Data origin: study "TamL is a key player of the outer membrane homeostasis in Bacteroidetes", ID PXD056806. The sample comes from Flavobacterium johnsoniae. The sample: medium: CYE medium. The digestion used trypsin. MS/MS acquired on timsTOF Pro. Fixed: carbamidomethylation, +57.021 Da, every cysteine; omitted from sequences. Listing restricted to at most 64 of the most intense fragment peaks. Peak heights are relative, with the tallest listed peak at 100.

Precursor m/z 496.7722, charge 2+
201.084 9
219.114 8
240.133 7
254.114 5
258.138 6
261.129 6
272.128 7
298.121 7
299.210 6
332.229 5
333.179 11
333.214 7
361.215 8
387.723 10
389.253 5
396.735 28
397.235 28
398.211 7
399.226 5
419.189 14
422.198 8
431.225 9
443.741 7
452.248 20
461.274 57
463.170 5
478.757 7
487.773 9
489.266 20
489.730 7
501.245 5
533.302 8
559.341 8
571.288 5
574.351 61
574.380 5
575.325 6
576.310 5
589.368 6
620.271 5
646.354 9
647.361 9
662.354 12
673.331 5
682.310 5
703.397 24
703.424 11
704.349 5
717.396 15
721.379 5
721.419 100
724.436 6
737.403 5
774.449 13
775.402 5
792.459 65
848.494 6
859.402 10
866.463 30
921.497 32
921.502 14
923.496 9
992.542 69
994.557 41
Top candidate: AEAFLKGEK
Match probability: 0.99
PTMs: none
Chemical formula: C45H73N11O14
Matched intensity: 59%
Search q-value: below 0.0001
Source protein: Hydrophobic/amphiphilic exporter-1, HAE1 family (SAMN05444388_101682, A0A1M5H3U1)
Protein positions: 588-596
Residues whose order the peaks leave open: E8-K9
Peaks accounted for:
- y3 +GEK, 333.179
- y4 +K, 461.274
- y5 +L, 574.351
- y6 +F, 721.419
- y6++, 361.215
- y7 +A, 792.459
- y7++, 396.735
- y8 +E, 921.502
- b2 +AE, 201.084
- b3 +A, 272.128
- b4 +F, 419.189
- b7 +LKG, 717.396
- y6-H2O, 703.424
- y7-H2O, 774.449
- y7-H2O++, 387.723
- y8-H2O++, 452.248
- b3-H2O, 254.114
- precursor-H2O++, 487.773
- precursor, 992.542
- int. AF, 219.114
- int. FLK, 389.253
- y7++ isotope, 397.235